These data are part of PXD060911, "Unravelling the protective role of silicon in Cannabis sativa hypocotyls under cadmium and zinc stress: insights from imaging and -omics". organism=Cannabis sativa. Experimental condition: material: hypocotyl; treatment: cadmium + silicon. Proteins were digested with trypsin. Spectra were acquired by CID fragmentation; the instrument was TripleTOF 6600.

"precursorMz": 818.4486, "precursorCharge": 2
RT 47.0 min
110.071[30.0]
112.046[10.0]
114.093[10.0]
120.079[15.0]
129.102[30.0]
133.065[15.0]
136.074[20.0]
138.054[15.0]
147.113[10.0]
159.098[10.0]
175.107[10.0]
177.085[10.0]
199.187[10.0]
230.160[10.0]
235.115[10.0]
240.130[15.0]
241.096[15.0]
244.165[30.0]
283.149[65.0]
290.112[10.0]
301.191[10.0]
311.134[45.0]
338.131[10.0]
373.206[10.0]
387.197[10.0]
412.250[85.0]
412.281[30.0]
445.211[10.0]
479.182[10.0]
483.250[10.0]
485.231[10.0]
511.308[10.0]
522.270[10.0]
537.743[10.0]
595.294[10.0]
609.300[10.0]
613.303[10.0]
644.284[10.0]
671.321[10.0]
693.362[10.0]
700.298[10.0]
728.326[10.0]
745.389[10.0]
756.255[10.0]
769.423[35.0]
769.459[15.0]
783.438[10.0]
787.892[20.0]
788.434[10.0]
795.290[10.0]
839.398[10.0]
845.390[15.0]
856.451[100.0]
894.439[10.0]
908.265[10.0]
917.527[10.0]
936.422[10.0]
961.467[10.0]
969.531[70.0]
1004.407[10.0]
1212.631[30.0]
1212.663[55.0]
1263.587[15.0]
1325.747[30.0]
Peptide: YFIGSVLSGGGSVPAPK
Certainty: near certain
PTMs: none | Formula: C76H118N18O22 | Calculated monoisotopic mass: 1634.8668 Da | Explained intensity: 49% | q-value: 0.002 | Precursor neutral mass: 1634.883 Da
Explained peaks:
110.071[30.0] ?
112.046[10.0] ?
114.093[10.0] ?
120.079[15.0] immonium F
129.102[30.0] y1-H2O
133.065[15.0] ?
136.074[20.0] immonium Y
138.054[15.0] ?
147.113[10.0] y1
159.098[10.0] ?
175.107[10.0] ?
177.085[10.0] ?
199.187[10.0] ?
230.160[10.0] ?
235.115[10.0] ?
240.130[15.0] ?
241.096[15.0] ?
244.165[30.0] y2
283.149[65.0] a2
290.112[10.0] ?
301.191[10.0] ?
311.134[45.0] b2
338.131[10.0] ?
373.206[10.0] ?
387.197[10.0] ?
412.250[85.0] y4
412.281[30.0] ?
445.211[10.0] ?
479.182[10.0] ?
483.250[10.0] ?
485.231[10.0] ?
511.308[10.0] ?
522.270[10.0] ?
537.743[10.0] ?
595.294[10.0] ?
609.300[10.0] ?
613.303[10.0] ?
644.284[10.0] ?
671.321[10.0] ?
693.362[10.0] ?
700.298[10.0] ?
728.326[10.0] ?
745.389[10.0] ?
756.255[10.0] ?
769.423[35.0] y9
769.459[15.0] ?
783.438[10.0] ?
787.892[20.0] ?
788.434[10.0] ?
795.290[10.0] ?
839.398[10.0] ?
845.390[15.0] ?
856.451[100.0] y10
894.439[10.0] ?
908.265[10.0] ?
917.527[10.0] ?
936.422[10.0] ?
961.467[10.0] ?
969.531[70.0] y11
1004.407[10.0] ?
1212.631[30.0] ?
1212.663[55.0] y14
1263.587[15.0] ?
1325.747[30.0] y15